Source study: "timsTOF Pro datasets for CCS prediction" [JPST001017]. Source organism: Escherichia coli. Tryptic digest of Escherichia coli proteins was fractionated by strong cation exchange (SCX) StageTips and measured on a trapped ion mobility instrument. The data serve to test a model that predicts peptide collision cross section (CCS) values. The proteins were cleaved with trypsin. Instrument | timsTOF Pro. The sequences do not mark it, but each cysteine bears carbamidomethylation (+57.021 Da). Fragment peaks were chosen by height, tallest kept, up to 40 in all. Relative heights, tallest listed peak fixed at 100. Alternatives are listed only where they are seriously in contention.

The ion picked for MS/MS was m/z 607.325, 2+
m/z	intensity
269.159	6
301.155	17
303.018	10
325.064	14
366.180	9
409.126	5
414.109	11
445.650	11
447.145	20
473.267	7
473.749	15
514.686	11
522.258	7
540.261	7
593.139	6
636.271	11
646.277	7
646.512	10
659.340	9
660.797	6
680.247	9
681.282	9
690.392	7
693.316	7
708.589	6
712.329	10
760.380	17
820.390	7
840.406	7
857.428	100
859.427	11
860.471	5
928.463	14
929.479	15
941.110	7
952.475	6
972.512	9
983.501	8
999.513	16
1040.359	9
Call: ITAAPVVDENGK (confidence 0.90)
Mods: none | Calculated mass: 1212.6350 Da | Intensity explained: 36% | Bonds covered: 4 of 11 | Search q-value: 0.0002
Peak identities:
| m/z | ion |
|---|---|
| 857.428 | y8 |
| 760.380 | y7 |
| 301.155 | y3-NH3 |
| 999.513 | y10 |
| 928.463 | y9 |
| 840.406 | y8-NH3 |